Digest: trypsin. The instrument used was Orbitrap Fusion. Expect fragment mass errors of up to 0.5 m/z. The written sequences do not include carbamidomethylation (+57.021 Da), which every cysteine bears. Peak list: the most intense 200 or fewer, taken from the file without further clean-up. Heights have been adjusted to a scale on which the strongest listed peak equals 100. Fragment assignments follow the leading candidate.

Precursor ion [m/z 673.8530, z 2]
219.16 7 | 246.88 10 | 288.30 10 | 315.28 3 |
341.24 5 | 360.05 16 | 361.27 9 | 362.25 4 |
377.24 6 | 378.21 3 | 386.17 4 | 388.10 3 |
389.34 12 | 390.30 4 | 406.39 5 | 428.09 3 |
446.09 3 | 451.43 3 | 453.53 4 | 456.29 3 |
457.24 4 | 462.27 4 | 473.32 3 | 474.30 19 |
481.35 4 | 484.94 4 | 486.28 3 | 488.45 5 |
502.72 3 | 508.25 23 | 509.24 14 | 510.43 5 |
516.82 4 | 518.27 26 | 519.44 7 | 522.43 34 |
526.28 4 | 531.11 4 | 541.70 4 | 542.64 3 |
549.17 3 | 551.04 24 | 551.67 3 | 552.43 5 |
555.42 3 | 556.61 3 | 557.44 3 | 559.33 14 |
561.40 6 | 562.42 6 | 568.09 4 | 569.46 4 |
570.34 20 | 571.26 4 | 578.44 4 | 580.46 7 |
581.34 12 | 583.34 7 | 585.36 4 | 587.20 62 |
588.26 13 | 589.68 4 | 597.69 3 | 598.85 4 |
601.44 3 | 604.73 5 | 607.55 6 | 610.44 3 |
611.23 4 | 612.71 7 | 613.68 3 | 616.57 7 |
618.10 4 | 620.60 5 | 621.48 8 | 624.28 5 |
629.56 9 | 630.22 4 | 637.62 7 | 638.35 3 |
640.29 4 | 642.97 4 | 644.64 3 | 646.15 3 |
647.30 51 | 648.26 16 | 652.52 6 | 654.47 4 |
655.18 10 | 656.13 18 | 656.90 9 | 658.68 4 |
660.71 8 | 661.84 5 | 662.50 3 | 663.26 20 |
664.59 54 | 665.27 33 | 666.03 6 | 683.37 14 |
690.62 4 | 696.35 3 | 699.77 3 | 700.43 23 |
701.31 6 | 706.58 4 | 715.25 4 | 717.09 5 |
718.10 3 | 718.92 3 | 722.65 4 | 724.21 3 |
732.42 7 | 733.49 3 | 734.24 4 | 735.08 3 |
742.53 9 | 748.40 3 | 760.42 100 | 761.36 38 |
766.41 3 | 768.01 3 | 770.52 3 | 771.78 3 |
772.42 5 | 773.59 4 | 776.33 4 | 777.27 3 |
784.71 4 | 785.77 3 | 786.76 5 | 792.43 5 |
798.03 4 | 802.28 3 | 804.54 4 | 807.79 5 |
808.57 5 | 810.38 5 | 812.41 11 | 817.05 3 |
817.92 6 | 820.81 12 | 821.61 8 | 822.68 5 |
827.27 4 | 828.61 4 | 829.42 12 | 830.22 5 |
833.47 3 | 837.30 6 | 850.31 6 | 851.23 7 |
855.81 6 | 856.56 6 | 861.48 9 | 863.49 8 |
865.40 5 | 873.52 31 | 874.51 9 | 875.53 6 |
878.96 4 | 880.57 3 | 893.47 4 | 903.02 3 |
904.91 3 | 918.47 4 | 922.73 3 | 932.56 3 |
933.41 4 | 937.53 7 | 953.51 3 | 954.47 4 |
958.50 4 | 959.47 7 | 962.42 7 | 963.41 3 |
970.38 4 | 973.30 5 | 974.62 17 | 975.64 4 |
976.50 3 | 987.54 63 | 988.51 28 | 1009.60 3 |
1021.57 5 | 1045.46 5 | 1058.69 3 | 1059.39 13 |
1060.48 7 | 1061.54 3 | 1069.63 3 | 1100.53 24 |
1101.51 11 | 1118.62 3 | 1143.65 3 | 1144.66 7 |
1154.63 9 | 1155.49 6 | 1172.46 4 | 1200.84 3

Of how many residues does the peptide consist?
11 amino acid residues.

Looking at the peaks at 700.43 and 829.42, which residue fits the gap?
The peaks are 128.99 apart, matching glutamate (E) with residue mass 129.04.

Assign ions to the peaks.
288.30 → y2 +IR
389.34 → y3 +T
518.27 → y4 +E
647.30 → y5 +E
760.42 → y6 +L
873.52 → y7 +I
987.54 → y8 +N
1100.53 → y9 +I
551.04 → y9^2
360.05 → b3 +DMI
474.30 → b4 +N
587.20 → b5 +I
700.43 → b6 +L
829.42 → b7 +E
958.50 → b8 +E
1059.39 → b9 +T
570.34 → b5-17
683.37 → b6-17
812.41 → b7-17
1154.63 → b10-18
664.59 → prec-18^2
390.30 → y3+i
519.44 → y4+i
571.26 → b5-17+i
588.26 → b5+i
648.26 → y5+i
701.31 → b6+i
761.36 → y6+i
874.51 → y7+i
988.51 → y8+i
1060.48 → b9+i
1101.51 → y9+i

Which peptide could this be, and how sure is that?
DMINILEETIR [secure]

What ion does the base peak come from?
At m/z 760.42 the ion is y6, which denotes the last 6 residues (LEETIR), charge 1+.

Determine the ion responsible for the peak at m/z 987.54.
The ion y8 accounts for m/z 987.54: the last 8 residues (NILEETIR), charge 1+.

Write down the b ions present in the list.
b3, b4, b5, b6, b7, b8 and b9.